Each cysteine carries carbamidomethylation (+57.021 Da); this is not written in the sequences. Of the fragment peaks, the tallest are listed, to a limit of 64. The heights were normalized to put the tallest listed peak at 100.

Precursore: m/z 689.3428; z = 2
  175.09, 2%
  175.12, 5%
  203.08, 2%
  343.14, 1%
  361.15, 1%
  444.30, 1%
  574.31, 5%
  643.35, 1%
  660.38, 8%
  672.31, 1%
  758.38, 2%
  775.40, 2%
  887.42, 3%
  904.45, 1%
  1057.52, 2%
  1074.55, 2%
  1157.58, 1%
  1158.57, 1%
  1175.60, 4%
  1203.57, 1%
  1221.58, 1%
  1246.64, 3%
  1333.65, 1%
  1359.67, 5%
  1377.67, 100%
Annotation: a2 175.09 | y1 175.12 | b2 203.08 | b4-18 343.14 | b4 361.15 | y3 444.30 | y5-17 643.35 | y5 660.38 | y6-17 758.38 | y6 775.40 | y7-17 887.42 | y7 904.45 | y9-17 1057.52 | y9 1074.55 | y10-18 1157.58 | y10-17 1158.57 | y10 1175.60 | b11 1203.57 | y11 1246.64 | precursor 1377.67
Peptide call: MATGIEDSELRR, probability 99%
Modified residues: none
Molecular formula: C55H96N18O21S
Theoretical neutral mass: 1376.6718 Da
Precursor mass error: -0.6 ppm
Observed mass: 1376.671 Da
Stretches of unproven order: S8-E9, L10-R11

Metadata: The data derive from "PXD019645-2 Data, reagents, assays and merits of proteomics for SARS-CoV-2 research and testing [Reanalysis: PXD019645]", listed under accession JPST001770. The sample was digested using trypsin. The spectra were recorded on Orbitrap Fusion Lumos.